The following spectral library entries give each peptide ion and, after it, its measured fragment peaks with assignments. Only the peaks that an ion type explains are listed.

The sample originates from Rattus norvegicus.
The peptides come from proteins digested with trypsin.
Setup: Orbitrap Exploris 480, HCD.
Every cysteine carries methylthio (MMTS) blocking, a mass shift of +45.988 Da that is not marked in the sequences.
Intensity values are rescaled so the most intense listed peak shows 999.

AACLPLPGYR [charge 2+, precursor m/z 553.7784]
(115.087 84) "a(2)"
(136.076 47) "immonium Y"
(143.081 171) "b(2)"
(175.119 38) "y(1)"
(183.149 53) "int LP-CO"
(211.144 75) "int LP"
(235.092 53) "int CL-CO"
(263.086 17) "int CL"
(292.078 329) "b(3)"
(351.699 59) "y(6) 2+"
(377.167 42) "a(4)"
(405.163 16) "b(4)"
(475.229 63) "y(4)-NH3"
(492.256 183) "y(4)"
(605.341 39) "y(5)"
(685.374 21) "y(6)-NH3"
(702.393 999) "y(6)"
(815.479 44) "y(7)"
(964.476 84) "y(8)"
P(correct): 99%

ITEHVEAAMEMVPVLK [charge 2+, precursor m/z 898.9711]
(110.071 215) "immonium H"
(129.102 218) "y(1)-H2O"
(130.087 107) "y(1)-NH3"
(147.113 258) "y(1)"
(197.128 232) "b(2)-H2O"
(215.139 66) "b(2)"
(237.136 77) "int HV"
(260.197 380) "y(2)"
(267.111 109) "int EH"
(310.213 146) "int PVL"
(453.246 161) "a(4)"
(456.318 999) "y(4)"
(481.240 289) "b(4)"
(552.317 91) "a(5)"
(555.394 102) "y(5)"
(556.266 86) "b(10) 2+"
(580.308 342) "b(5)"
(621.788 80) "b(11) 2+"
(671.321 68) "b(12) 2+"
(686.440 76) "y(6)"
(709.354 193) "b(6)"
(727.380 292) "y(13) 2+"
(780.386 196) "b(7)"
(791.914 110) "y(14) 2+"
(842.441 83) "y(15) 2+"
(851.434 215) "b(8)"
(889.955 138) "precursor-H2O 2+"
(890.459 167) "precursor-NH3 2+"
(946.504 127) "y(8)"
(982.464 128) "b(9)"
(1017.545 184) "y(9)"
(1088.583 173) "y(10)"
(1111.512 285) "b(10)"
(1217.629 476) "y(11)"
(1242.552 286) "b(11)"
(1316.694 242) "y(12)"
(1341.621 445) "b(12)"
P(correct): 99%

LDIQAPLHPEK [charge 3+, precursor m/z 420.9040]
(110.071 400) "immonium H"
(129.102 269) "y(1)-H2O"
(130.066 75) "y(2)-NH3 2+"
(130.086 141) "y(1)-NH3"
(147.113 264) "y(1)"
(172.108 115) "int QA-CO"
(200.103 110) "int QA"
(201.123 999) "a(2)"
(227.104 63) "int PE"
(229.118 447) "b(2)"
(235.118 56) "int HP"
(242.150 238) "int IQ"
(313.189 72) "int IQA"
(348.202 158) "int PLH"
(357.176 118) "int DIQ"
(360.708 186) "y(6) 2+"
(373.208 461) "y(3)"
(396.225 96) "y(7) 2+"
(419.237 129) "int APLH"
(451.248 183) "y(8)-H2O 2+"
(451.742 319) "y(8)-NH3 2+"
(460.258 56) "y(8) 2+"
(460.756 56) "y(8) 2+ isotope"
(492.262 74) "y(4)-H2O"
(510.265 133) "y(4)"
(574.306 56) "y(10) 2+"
(720.403 633) "y(6)"
(791.438 490) "y(7)"
(902.472 144) "y(8)-NH3"
(919.500 119) "y(8)"
P(correct): 99%

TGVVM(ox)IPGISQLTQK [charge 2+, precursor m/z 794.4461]
(129.102 70) "y(1)-H2O"
(130.086 39) "y(1)-NH3"
(147.113 71) "y(1)"
(159.077 34) "b(2)"
(171.113 33) "int GI"
(173.129 40) "int IS-CO"
(201.124 37) "int IS"
(233.132 35) "int M(ox)I-CO"
(247.111 106) "int VM(ox)"
(258.144 177) "b(3)"
(261.127 46) "int M(ox)I"
(357.215 64) "b(4)"
(360.196 47) "int VM(ox)I"
(376.220 34) "y(3)"
(440.250 43) "b(5)-CH4SO"
(476.253 30) "a(5)"
(486.233 62) "b(5)-H2O"
(504.249 181) "b(5)"
(553.335 84) "b(6)-CH4SO"
(589.339 71) "a(6)"
(596.343 34) "int PGISQL"
(599.323 27) "b(6)-H2O"
(617.332 113) "b(6)"
(704.396 71) "y(6)"
(874.503 49) "y(8)"
(953.541 38) "y(9)-H2O"
(954.522 28) "y(9)-NH3"
(971.552 999) "y(9)"
(1084.642 158) "y(10)"
(1167.679 37) "y(11)-CH4SO"
(1231.670 115) "y(11)"
(1330.748 28) "y(12)"
P(correct): 99%

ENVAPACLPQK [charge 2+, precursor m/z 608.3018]
(129.102 159) "y(1)-H2O"
(130.086 66) "y(1)-NH3"
(147.113 188) "y(1)"
(226.081 202) "b(2)-H2O"
(244.093 500) "b(2)"
(318.094 93) "int PAC"
(325.150 379) "b(3)-H2O"
(343.161 326) "b(3)"
(372.224 557) "y(3)"
(401.702 187) "y(7) 2+"
(431.177 64) "int PACL"
(634.301 75) "y(5)"
(705.341 79) "y(6)"
(802.395 999) "y(7)"
(873.434 364) "y(8)"
(972.507 147) "y(9)"
P(correct): 99%